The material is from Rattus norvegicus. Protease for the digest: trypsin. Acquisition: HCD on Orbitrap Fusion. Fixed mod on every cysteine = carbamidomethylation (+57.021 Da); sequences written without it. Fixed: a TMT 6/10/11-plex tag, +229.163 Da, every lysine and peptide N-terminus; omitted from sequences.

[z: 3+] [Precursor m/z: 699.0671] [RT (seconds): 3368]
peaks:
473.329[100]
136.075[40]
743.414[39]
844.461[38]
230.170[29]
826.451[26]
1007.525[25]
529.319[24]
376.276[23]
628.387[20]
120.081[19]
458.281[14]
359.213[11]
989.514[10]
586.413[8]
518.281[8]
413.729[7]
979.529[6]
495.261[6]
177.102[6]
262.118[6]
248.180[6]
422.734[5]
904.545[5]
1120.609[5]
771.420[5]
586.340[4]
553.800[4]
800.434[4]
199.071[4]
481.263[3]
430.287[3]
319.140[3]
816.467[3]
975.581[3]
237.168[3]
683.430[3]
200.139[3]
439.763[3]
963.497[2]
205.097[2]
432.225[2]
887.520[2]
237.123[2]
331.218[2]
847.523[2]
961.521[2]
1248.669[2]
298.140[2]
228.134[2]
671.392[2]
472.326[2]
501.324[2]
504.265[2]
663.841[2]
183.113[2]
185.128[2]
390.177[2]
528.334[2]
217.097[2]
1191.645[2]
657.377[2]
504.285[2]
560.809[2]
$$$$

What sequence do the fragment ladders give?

Precursor (3+) at m/z 699.0671: neutral mass 2094.179 Da.

y ions, from the C-terminus, starting at water plus a proton (19.018):
y1 376.276: +357.258 = K(+229.16)
y2 473.329: +97.053 = P
y3 586.413: +113.084 = L/I
y5 847.523: +261.110 = a gap consistent with F + N
y6 904.545: +57.022 = G
y7 975.581: +71.036 = A
Beyond the last y ion, up to the whole peptide (MH+): 1119.61 = a gap of unknown composition

b ladder from the N-terminus, baseline proton = 1.007:
b1 359.213: +358.206 = E with the terminal +229.16
b2 458.281: +99.068 = V
b3 529.319: +71.038 = A
b4 628.387: +99.068 = V
b5 743.414: +115.027 = D
b6 844.461: +101.047 = T
b7 1007.525: +163.064 = Y
b8 1120.609: +113.084 = L/I
b9 1191.645: +71.036 = A
b10 1248.669: +57.024 = G

From these steps alone: EVAVDTYLAG[gap 261.110]LPK. Any L could be I.

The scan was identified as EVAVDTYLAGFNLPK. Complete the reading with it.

FN weighs 261.111, for the gap of 261.110.
Total: 2094.177 Da calculated, 2094.179 Da from the precursor.

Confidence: 99%
Annotated peaks:
m/z 376.28: y1 +K
m/z 473.33: y2 +P
m/z 237.17: y2²⁺
m/z 586.41: y3 +L
m/z 847.52: y5 +FN
m/z 904.55: y6 +G
m/z 975.58: y7 +A
m/z 359.21: b1 +E
m/z 458.28: b2 +V
m/z 529.32: b3 +A
m/z 628.39: b4 +V
m/z 743.41: b5 +D
m/z 844.46: b6 +T
m/z 1007.53: b7 +Y
m/z 1120.61: b8 +L
m/z 1191.65: b9 +A
m/z 1248.67: b10 +G
m/z 683.43: y4-NH3
m/z 887.52: y6-NH3
m/z 826.45: b6-H2O
m/z 989.51: b7-H2O
m/z 331.22: a1
m/z 430.29: a2
m/z 501.32: a3
m/z 816.47: a6
m/z 979.53: a7
m/z 177.10: int GF-CO
m/z 185.13: int LA
m/z 200.14: int NL-CO
m/z 205.10: int GF
m/z 228.13: int NL
m/z 262.12: int FN
m/z 319.14: int GFN
m/z 390.18: int AGFN
m/z 432.23: int GFNL
m/z 120.08: Imm-F
m/z 136.08: Imm-Y
m/z 230.17: intact tag